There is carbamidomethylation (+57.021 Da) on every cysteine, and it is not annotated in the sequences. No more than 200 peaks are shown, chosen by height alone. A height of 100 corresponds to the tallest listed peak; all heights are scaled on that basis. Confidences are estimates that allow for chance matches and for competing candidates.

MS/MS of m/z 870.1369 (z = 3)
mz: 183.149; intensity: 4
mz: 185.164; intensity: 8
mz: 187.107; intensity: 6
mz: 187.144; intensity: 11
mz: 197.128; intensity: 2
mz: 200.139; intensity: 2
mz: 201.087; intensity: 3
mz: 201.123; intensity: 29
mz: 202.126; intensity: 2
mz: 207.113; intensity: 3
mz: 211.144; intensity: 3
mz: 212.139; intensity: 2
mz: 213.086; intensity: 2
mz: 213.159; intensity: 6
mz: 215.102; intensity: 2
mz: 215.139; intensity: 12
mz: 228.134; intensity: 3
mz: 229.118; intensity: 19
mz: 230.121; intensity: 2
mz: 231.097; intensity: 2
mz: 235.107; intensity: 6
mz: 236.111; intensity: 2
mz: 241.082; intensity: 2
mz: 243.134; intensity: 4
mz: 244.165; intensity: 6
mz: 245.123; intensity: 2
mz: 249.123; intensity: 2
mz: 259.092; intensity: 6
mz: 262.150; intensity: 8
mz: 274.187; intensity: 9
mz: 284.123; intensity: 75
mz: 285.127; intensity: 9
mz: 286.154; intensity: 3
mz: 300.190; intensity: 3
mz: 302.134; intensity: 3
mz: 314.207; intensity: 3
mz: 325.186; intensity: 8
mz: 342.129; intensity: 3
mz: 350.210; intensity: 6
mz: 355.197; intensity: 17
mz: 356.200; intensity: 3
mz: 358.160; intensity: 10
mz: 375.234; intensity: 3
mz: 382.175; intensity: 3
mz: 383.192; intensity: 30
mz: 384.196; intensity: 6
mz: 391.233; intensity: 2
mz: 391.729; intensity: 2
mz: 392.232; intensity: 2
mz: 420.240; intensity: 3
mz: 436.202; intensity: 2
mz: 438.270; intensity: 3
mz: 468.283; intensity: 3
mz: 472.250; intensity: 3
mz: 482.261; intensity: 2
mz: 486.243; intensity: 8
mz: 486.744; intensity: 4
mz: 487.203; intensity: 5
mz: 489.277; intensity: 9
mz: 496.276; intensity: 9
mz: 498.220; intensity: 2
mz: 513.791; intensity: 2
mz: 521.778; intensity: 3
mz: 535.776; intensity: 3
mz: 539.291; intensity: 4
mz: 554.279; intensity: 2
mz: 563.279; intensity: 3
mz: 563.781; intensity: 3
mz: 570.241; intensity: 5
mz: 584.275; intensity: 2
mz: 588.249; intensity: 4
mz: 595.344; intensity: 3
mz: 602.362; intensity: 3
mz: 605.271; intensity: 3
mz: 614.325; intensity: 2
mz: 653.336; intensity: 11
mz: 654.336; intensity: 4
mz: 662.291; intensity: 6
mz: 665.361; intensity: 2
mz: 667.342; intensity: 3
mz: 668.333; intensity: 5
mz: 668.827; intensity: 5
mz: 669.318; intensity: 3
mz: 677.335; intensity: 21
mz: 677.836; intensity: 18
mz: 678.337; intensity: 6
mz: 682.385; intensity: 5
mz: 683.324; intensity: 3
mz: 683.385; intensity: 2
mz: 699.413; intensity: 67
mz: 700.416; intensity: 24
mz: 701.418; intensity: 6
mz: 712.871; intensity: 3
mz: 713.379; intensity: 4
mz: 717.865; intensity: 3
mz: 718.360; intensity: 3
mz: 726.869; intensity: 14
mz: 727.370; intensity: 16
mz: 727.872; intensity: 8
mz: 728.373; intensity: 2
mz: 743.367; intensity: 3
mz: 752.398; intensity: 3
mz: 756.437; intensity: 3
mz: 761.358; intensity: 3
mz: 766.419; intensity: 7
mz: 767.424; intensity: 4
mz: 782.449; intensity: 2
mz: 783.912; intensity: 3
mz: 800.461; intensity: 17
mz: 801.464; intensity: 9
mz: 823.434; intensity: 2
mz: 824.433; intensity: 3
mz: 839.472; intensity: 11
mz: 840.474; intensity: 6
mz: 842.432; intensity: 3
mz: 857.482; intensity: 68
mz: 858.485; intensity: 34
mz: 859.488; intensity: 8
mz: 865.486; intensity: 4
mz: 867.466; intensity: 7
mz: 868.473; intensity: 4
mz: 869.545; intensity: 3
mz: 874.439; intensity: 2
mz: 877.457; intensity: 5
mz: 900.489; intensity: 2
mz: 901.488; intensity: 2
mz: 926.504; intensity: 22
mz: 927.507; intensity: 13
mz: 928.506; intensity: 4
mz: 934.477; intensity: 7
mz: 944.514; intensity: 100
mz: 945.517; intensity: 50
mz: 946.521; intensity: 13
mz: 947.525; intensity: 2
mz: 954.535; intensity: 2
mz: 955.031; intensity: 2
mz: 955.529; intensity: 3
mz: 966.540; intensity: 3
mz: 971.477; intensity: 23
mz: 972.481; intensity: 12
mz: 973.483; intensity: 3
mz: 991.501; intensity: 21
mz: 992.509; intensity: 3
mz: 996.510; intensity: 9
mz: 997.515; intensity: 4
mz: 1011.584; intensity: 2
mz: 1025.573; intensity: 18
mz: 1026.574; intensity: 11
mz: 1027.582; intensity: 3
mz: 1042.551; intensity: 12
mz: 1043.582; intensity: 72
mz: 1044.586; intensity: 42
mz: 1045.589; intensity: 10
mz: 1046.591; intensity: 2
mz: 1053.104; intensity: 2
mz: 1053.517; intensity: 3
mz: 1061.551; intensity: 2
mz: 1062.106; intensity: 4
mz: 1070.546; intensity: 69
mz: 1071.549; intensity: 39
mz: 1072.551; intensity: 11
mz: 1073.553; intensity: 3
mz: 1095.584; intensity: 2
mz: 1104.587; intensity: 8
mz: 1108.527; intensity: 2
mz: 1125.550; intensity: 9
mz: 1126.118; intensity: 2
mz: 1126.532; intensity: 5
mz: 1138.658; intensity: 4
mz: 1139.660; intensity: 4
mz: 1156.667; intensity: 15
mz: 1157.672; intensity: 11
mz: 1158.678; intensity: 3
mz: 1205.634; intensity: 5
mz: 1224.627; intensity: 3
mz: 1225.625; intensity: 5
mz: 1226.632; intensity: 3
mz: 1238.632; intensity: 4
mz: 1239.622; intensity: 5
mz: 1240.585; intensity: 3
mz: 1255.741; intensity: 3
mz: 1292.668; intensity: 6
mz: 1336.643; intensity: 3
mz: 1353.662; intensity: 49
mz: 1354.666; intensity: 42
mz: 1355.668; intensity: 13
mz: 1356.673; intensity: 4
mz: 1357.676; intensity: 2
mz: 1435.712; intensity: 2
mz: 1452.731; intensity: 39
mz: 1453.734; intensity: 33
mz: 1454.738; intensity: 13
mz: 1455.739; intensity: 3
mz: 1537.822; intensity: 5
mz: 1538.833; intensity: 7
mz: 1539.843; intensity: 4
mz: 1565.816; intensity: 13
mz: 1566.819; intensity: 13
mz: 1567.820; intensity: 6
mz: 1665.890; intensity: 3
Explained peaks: y2 +SR 262.15, y3 +I 375.23, y4 +N 489.28, y5 +I 602.36, y6 +P 699.41, y6^2 350.21, y7 +T 800.46, y8 +G 857.48, y9 +S 944.51, y10 +V 1043.58, y11 +I 1156.67, y12 +V 1255.74, y18^2 954.54, y21^2 +ETL 1126.12, b2 +DL 229.12, b3 +E 358.16, b4 +E 487.20, b5 +T 588.25, b8 +LNR 971.48, b8^2 486.24, b9 +V 1070.55, b9^2 535.78, b11 +PA 1238.63, b12 +D 1353.66, b12^2 677.34, b13 +V 1452.73, b13^2 726.87, b14 +I 1565.82, y2-17 245.12, y4-17 472.25, y6-17 682.39, y7-18 782.45, y7-18^2 391.73, y8-18 839.47, y8-18^2 420.24, y9-18 926.50, y10-18 1025.57, y11-18 1138.66, b5-18 570.24, b6-18 683.32, b9-17 1053.52, b12-17 1336.64, b12-18^2 668.33, b13-17 1435.71, b13-18^2 717.87, b13-17^2 718.36, b15-17^2 824.43, a2 201.12, a9 1042.55, a14 1537.82, int. PI-28 183.15, int. VI-28 185.16, int. VS 187.11, int. TL-28 187.14, int. VP 197.13, int. LN-28 200.14, int. PI 211.14, int. ET-18 213.09, int. VI 213.16, int. DV 215.10, int. TL 215.14, int. LN 228.13, int. ET 231.10, int. EE-18 241.08, int. LE 243.13, int. EE 259.09, int. PAD 284.12, int. IVS 300.19, int. PIN 325.19, int. VPAD 383.19, int. PINI 438.27, int. PADVI 496.28, int. PADVIV 595.34, a2 13C 202.13, b2 13C 230.12, int. PAD 13C 285.13, int. VPAD 13C 384.20, b8^2 13C 486.74, b12^2 13C 677.84, b12^2 13C2 678.34, y6-17 13C 683.39, y6 13C 700.42, y6 13C2 701.42, b13^2 13C 727.37, b13^2 13C2 727.87, b13^2 13C3 728.37, y7 13C 801.46, y8-18 13C 840.47, y8 13C 858.49, y8 13C2 859.49, y9-18 13C 927.51, y9-18 13C2 928.51, y9 13C 945.52, y9 13C2 946.52, y9 13C3 947.53, y18^2 13C 955.03, y18^2 13C2 955.53, b8 13C 972.48, b8 13C2 973.48, y10-18 13C 1026.57, y10-18 13C2 1027.58, y10 13C 1044.59, y10 13C2 1045.59, y10 13C3 1046.59, b9 13C 1071.55, b9 13C2 1072.55, b9 13C3 1073.55, y11-18 13C 1139.66, y11 13C 1157.67, y11 13C2 1158.68, b12 13C 1354.67, b12 13C2 1355.67, b12 13C3 1356.67, b13 13C 1453.73, b13 13C2 1454.74, b13 13C3 1455.74, a14 13C 1538.83, a14 13C2 1539.84, b14 13C 1566.82, b14 13C2 1567.82
Rank 1: DLEETLNRVPADVIVSGTPINISR
Conf.: very strong, 99%
Chemical formula: C112H190N32O39
Calculated monoisotopic mass: 2607.3868 Da
Matched intensity: 83%
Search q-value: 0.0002
Protein: CobW/HypB/UreG nucleotide-binding domain-containing protein (COPRO5265_1089, B5Y9F3)
Protein's organism: Coprothermobacter proteolyticus

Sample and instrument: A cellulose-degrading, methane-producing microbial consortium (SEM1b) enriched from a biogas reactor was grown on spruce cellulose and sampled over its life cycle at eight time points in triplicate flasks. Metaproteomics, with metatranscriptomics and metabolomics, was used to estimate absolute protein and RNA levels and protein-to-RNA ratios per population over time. The sample: organism: SEM1b microbial consortium (Ruminiclostridium thermocellum, Coprothermobacter proteolyticus, Methanothermobacter thermautotrophicus and others); material: cells from culture; medium: spruce cellulose medium; time: 13 h. Enzyme: trypsin. Mass spectrometer: Q Exactive. Fragmentation method: HCD.